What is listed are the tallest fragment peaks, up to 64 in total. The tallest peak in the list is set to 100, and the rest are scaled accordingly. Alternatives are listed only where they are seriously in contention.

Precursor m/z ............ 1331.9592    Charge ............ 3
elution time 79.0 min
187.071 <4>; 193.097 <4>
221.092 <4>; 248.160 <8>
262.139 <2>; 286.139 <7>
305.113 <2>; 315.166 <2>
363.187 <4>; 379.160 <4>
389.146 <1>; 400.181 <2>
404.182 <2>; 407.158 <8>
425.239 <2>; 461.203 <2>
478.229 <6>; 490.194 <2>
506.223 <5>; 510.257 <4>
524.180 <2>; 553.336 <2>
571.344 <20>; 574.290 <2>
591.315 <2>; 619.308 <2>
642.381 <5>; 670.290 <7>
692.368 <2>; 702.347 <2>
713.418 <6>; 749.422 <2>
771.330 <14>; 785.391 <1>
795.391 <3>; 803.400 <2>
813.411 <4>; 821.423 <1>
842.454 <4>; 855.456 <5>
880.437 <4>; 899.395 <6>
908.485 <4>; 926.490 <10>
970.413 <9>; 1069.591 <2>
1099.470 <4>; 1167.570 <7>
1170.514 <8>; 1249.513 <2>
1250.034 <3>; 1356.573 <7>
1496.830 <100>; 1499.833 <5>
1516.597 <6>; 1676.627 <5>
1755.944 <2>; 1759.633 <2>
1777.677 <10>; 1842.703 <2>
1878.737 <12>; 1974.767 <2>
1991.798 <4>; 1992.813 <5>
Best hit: NPM(+15.99)LPPHVVLAIAKGYGEVLTTC(+57.02)C(+57.02)GEAEAQTC(+57.02)FDTK - favoured; NPMLPPH(+15.99)VVLAIAKGYGEVLTTC(+57.02)C(+57.02)GEAEAQTC(+57.02)FDTK - outside chance
The peaks do not settle the modification site.
Measured neutral mass: 3992.856 Da
Fragment ions, taking the likeliest candidate: {"248.160": "y2", "363.187": "y3", "510.257": "y4", "670.290": "y5", "771.330": "y6", "899.395": "y7", "970.413": "y8", "1099.470": "y9", "1170.514": "y10", "1356.573": "y12", "1516.597": "y13", "1676.627": "y14", "1777.677": "y15", "1878.737": "y16", "1991.798": "y17", "803.400": "b7", "749.422": "b14(2+)", "1974.767": "y17-17", "785.391": "b7-18", "286.139": "internal-GEV", "400.181": "internal-AEAQ", "407.158": "internal-GYGE", "524.180": "internal-TC(+57.02)FD", "1992.813": "y17+i"}

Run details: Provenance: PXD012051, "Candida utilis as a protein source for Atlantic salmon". Organism: Salmo salar. Sample details: material: blood plasma. Protein digestion was performed with trypsin. MS instrument: Q Exactive.